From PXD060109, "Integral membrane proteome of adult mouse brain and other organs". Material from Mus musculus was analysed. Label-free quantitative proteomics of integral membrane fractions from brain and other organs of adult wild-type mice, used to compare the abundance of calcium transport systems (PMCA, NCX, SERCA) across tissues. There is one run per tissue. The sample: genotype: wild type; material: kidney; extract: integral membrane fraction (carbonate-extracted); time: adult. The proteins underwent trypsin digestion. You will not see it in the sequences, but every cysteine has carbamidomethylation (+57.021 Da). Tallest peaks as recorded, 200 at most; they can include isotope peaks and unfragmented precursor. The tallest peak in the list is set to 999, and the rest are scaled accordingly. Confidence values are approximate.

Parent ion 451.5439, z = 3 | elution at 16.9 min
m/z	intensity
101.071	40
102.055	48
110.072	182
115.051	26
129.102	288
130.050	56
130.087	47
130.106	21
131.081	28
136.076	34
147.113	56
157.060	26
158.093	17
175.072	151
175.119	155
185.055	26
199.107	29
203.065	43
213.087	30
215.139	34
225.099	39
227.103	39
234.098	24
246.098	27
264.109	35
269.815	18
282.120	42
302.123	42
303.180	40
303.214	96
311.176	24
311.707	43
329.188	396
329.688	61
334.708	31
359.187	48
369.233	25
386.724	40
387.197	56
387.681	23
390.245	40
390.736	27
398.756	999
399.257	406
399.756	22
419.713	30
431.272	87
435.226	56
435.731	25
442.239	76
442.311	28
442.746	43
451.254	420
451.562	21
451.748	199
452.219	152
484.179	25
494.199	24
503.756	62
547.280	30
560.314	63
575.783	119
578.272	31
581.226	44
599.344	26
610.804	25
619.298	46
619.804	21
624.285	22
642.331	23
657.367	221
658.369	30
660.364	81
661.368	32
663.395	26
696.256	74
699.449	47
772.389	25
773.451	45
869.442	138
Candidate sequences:
1) DSGSHPDPEKQR, probability 0.99
Modifications: none; Formula: C54H85N19O22; Theoretical neutral mass: 1351.6117 Da; Error: -1.3 ppm; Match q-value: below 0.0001; Protein match: Proton-coupled zinc antiporter SLC30A2 (Slc30a2, Q2HJ10)
Fragment matches: 329.188 y(5)^2, 657.367 y(5), 110.072 imm(H), 175.119 y(1), 175.072 a(2), 869.442 y(7), 575.783 y(10)^2, 431.272 y(3), 696.256 b(7), 560.314 y(4), 503.756 y(8)^2, 329.688 y(5)^2 iso1, 435.226 y(7)^2, 102.055 imm(E), 619.298 y(11)^2, 581.226 b(6), 203.065 b(2), 282.120 internal GSH, 101.071 imm(Q), 303.180 y(2), 225.099 internal SH, 227.103 internal PE, 264.109 internal GSH-H2O, 547.280 y(9)^2, 213.087 internal PD, 658.369 y(5) iso1, 199.107 internal PE-CO, 185.055 b(2)-H2O, 484.179 b(5), 435.731 y(7)^2 iso1, 772.389 y(6), 619.804 y(11)^2 iso1, 158.093 y(1)-NH3